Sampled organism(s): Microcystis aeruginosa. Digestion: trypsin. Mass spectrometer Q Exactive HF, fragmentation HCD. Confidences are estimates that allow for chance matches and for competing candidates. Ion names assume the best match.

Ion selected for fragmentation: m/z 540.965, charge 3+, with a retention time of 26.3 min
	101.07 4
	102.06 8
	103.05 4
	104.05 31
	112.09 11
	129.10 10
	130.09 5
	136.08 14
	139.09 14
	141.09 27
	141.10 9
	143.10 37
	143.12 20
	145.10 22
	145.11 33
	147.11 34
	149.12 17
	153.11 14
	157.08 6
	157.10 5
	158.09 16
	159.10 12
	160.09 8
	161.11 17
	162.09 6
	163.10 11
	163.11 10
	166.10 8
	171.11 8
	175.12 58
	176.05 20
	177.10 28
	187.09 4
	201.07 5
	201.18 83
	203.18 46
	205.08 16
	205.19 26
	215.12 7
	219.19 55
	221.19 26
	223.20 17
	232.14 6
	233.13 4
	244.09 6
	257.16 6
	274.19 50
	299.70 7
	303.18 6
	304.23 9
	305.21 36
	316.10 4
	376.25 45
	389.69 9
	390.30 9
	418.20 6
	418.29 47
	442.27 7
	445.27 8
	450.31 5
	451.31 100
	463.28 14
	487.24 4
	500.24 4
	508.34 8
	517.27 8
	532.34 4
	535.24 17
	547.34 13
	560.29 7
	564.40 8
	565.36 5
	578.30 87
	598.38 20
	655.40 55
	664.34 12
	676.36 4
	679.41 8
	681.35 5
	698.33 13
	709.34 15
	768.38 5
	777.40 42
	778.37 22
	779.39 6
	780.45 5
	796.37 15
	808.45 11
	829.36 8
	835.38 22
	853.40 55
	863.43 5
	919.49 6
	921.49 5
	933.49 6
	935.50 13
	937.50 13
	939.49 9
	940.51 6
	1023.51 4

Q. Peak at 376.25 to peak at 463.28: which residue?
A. A residue mass of 87.03, that of serine (S), matches the observed gap of 87.03.

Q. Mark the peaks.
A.
- y(1), 451.31
- y(2), 598.38
- y(2)²⁺, 299.70
- y(3), 655.40
- b(1), 376.25
- b(2), 463.28
- b(3), 578.30
- b(4), 709.34
- b(5), 796.37
- b(6), 853.40
- b(2)-H2O, 445.27
- b(3)-H2O, 560.29
- b(5)-H2O, 778.37
- b(6)-H2O, 835.38
- a(4), 681.35
- a(5), 768.38
- imm. M, 104.05
- intact tag, 305.21

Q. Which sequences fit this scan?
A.
* [iTRAQ8plex]-ASDMSGIGFK[iTRAQ8plex] - 99%

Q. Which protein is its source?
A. Isovaleryl-CoA dehydrogenase (MAE_22970, B0JGB4), residues 211 to 220.

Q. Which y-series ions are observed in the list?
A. y1, y2 and y3.

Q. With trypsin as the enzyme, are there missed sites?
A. No site was missed.